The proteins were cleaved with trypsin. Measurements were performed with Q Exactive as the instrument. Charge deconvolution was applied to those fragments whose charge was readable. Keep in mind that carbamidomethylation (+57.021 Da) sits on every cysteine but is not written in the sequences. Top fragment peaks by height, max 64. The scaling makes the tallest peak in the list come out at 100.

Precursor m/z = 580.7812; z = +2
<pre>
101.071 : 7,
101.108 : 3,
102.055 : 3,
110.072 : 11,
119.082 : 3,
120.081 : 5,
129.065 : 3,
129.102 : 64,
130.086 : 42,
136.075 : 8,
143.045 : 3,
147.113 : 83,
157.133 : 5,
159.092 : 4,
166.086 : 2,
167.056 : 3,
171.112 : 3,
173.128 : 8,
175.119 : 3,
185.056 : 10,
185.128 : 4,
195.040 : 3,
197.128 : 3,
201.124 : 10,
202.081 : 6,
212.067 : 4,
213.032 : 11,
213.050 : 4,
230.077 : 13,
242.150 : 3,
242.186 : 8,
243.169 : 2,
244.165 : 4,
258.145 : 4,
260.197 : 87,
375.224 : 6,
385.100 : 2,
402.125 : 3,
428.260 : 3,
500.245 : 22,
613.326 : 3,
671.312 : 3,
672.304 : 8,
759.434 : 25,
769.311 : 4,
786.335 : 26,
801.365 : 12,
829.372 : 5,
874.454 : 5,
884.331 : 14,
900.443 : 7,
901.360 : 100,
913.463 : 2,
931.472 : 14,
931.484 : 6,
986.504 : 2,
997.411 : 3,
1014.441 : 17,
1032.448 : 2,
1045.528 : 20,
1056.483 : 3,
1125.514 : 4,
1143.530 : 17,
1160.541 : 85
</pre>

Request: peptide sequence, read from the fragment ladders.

At charge 2+, a precursor m/z of 580.7812 gives a neutral mass of 1159.548 Da.

y ladder (C-terminus first), start = water + proton (19.018):
y1 147.113: +128.095 = K
y2 260.197: +113.084 = L/I
y3 375.224: +115.027 = D
y 759.434: +384.210 = a gap, not read here
y 874.454: +115.020 = D
y 931.484: +57.030 = G
y 1045.528: +114.044 = N
Last y ion to whole peptide (MH+): 115.03 = D

b series (read from the N-terminus; start 1.007, a proton):
b2 230.077: +229.070 = possibly D + N (order not shown)
b4 402.125: +172.048 = possibly D + G (order not shown)
b6 671.312: +269.187 = possibly L/I + R (order not shown)
b7 786.335: +115.023 = D
b8 901.360: +115.025 = D
b9 1014.441: +113.081 = L/I
From the last b ion to the whole peptide (MH+, less water): 128.10 = K

What the steps support is DNGD[gap 269.187]DDLK; they leave the rest open. Mass does not tell L from I, so L stands for either.

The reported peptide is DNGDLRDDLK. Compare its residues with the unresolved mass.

- LR: calculated 269.185, observed 269.187
The peptide's calculated mass is 1159.547 Da.

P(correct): 98%
Interpreted peaks:
| m/z | ion |
|---|---|
| 147.11 | y1 |
| 260.20 | y2 |
| 375.22 | y3 |
| 759.43 | y6 |
| 874.45 | y7 |
| 931.48 | y8 |
| 1045.53 | y9 |
| 230.08 | b2 |
| 402.13 | b4 |
| 671.31 | b6 |
| 786.34 | b7 |
| 901.36 | b8 |
| 1014.44 | b9 |
| 129.10 | y1-18 |
| 130.09 | y1-17 |
| 242.19 | y2-18 |
| 243.17 | y2-17 |
| 212.07 | b2-18 |
| 213.05 | b2-17 |
| 385.10 | b4-17 |
| 769.31 | b7-17 |
| 884.33 | b8-17 |
| 202.08 | a2 |
| 500.25 | int. DLRD |
| 101.11 | immonium K |